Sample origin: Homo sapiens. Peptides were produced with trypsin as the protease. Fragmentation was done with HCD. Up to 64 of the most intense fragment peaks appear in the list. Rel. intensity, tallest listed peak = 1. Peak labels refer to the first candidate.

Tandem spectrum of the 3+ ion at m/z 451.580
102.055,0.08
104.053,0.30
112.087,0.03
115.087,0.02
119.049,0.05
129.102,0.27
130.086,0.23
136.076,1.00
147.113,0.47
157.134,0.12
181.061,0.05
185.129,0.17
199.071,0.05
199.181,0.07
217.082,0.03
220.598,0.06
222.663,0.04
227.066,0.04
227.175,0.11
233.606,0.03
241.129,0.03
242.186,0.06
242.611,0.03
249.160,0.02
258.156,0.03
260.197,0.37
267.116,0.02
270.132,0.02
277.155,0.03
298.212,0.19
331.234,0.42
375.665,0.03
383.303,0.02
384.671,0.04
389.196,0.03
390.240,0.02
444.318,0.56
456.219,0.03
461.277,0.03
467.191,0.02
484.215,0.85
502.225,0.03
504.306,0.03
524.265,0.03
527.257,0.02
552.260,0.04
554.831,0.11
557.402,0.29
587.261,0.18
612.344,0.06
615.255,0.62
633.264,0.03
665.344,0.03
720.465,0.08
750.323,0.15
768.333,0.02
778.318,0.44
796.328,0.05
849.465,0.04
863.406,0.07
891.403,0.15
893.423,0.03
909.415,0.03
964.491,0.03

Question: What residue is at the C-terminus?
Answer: The residue is lysine (K).

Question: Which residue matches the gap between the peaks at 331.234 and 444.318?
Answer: That is a gap of 113.084, so it matches leucine or isoleucine (L/I) (residue mass 113.084).

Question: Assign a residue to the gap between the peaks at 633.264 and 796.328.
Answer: The match is tyrosine (Y): gap 163.064, residue mass 163.063.

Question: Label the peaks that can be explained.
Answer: 147.11 -> y1 +K, 260.20 -> y2 +L, 331.23 -> y3 +A, 444.32 -> y4 +L, 222.66 -> y4++, 557.40 -> y5 +L, 720.47 -> y6 +Y, 504.31 -> y8++ +RM, 554.83 -> y9++ +T, 612.34 -> y10++ +D, 502.23 -> b4, 633.26 -> b5 +M, 796.33 -> b6 +Y, 909.42 -> b7 +L, 129.10 -> y1-H2O, 130.09 -> y1-NH3, 242.19 -> y2-H2O, 227.07 -> b2-H2O, 484.22 -> b4-H2O, 242.61 -> b4-H2O++, 615.26 -> b5-H2O, 778.32 -> b6-H2O, 891.40 -> b7-H2O, 102.06 -> a1, 217.08 -> a2, 768.33 -> a6, 157.13 -> internal LA-CO, 185.13 -> internal LA, 199.18 -> internal LL-CO, 227.18 -> internal LL, 249.16 -> internal YL-CO, 258.16 -> internal TR, 277.16 -> internal YL, 298.21 -> internal LLA, 389.20 -> internal TRM, 390.24 -> internal YLL, 461.28 -> internal YLLA, 552.26 -> internal TRMY, 104.05 -> imm. M, 112.09 -> imm. R-NH3, 136.08 -> imm. Y

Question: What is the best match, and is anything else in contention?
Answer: {"EDTRMYLLALK": 0.99}